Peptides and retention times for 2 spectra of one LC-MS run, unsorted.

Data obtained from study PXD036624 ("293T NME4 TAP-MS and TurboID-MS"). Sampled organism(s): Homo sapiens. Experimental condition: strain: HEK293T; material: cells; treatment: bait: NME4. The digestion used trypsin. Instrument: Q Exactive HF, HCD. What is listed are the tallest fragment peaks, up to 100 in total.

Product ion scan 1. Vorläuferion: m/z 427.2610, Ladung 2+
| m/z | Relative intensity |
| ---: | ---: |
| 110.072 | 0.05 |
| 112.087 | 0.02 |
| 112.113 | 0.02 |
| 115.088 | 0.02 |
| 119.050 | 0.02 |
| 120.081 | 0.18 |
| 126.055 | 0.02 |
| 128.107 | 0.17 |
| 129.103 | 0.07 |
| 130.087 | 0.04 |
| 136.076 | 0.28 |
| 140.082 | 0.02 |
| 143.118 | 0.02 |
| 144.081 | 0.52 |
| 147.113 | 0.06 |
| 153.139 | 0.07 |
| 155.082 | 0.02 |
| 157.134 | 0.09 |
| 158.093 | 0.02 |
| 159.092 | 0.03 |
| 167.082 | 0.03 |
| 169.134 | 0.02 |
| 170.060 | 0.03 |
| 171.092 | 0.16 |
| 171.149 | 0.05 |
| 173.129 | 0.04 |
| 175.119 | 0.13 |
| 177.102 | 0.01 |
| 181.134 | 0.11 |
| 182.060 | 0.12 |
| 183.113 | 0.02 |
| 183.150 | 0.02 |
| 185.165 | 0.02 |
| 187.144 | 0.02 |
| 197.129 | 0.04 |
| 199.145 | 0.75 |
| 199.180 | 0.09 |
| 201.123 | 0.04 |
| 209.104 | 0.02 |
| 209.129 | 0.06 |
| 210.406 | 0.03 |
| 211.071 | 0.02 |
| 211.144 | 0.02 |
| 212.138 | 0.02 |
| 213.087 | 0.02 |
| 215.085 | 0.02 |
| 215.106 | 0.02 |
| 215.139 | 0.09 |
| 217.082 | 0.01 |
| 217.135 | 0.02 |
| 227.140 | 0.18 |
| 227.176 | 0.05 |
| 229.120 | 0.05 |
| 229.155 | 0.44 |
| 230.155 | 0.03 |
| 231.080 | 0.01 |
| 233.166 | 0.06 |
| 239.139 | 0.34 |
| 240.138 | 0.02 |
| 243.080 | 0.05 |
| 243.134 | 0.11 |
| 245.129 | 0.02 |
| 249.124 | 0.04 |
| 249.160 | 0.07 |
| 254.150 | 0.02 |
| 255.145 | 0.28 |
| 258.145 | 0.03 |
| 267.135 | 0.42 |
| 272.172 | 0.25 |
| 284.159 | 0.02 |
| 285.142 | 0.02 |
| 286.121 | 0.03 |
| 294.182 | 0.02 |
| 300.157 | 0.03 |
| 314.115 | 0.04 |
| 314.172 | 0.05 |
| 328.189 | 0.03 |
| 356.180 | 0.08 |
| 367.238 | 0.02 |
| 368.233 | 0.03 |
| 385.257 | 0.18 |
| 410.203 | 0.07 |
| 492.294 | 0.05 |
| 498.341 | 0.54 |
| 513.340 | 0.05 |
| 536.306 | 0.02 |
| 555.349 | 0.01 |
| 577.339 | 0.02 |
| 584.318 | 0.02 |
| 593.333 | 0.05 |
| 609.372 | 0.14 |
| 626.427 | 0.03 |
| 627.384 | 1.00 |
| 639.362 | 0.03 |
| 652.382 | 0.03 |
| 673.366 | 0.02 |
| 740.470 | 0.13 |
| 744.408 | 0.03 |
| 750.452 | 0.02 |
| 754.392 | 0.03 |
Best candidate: (ac)-ALEIIPR
Confidence in the match: 85%
Alternatives: none
Fragment annotation: immonium R-17 at 112.087; y1-17 at 158.093; y1 at 175.119; internal IP-28 at 183.150; a2 at 199.145; internal II-28 at 199.180; b2-18 at 209.129; internal IP at 211.144; internal LE-28 at 215.139; b2 at 227.140; internal II at 227.176; internal LE at 243.134; y2-17 at 255.145; y2 at 272.172; a3 at 328.189; b3 at 356.180; y3-17 at 368.233; y3 at 385.257; y4 at 498.341; y5-18 at 609.372; y5 at 627.384; y6 at 740.470
Elution time: 40.6 minutes

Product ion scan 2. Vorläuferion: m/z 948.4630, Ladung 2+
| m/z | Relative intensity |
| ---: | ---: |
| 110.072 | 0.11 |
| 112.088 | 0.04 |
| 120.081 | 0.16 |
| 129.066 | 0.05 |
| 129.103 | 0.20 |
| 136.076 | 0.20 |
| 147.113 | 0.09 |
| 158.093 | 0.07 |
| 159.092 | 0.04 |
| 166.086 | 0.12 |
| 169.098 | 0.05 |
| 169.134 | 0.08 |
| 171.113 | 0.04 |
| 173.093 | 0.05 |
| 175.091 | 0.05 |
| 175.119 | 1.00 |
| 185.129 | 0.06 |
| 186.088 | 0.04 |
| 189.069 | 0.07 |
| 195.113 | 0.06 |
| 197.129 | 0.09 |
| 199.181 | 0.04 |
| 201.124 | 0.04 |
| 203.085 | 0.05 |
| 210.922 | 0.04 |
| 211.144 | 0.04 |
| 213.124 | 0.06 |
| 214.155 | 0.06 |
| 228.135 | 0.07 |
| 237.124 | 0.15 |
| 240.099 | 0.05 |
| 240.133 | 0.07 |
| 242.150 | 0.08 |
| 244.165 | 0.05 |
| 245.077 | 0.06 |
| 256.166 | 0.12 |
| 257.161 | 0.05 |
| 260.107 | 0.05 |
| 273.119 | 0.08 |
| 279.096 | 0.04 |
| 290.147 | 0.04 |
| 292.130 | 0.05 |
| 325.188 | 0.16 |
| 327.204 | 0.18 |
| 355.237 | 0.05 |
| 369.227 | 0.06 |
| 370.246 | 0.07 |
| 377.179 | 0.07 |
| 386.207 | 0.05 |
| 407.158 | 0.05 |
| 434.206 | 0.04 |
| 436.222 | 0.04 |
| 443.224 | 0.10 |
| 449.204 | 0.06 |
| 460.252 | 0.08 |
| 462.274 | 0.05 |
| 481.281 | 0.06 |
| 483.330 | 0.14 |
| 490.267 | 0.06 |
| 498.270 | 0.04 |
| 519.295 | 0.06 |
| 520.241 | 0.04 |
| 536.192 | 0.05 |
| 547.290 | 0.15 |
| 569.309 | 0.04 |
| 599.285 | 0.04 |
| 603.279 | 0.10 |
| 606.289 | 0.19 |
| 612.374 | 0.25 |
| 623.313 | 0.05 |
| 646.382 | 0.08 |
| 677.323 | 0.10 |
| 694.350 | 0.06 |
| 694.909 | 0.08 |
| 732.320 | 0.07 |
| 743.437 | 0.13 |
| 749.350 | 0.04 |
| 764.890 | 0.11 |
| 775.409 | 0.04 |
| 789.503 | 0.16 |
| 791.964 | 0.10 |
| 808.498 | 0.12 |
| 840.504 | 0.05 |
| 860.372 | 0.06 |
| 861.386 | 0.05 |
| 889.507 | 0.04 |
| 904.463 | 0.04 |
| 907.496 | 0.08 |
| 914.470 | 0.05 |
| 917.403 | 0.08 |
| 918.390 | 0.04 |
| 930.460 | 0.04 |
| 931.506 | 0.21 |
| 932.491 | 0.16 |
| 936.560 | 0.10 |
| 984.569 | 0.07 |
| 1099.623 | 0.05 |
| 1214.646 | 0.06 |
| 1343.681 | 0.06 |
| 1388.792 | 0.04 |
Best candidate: KQLIEPVQYDEQGMAF
Confidence in the match: 99%
Alternatives: none
Fragment annotation: immonium F at 120.081; immonium Y at 136.076; y1 at 166.086; y2 at 237.124; b2-17 at 240.133; b2 at 257.161; b3 at 370.246; b4 at 483.330; b5 at 612.374; b13^2 at 764.890; b7 at 808.498; b8 at 936.560; b9 at 1099.623; b10 at 1214.646; b11 at 1343.681
Elution time: 46.3 minutes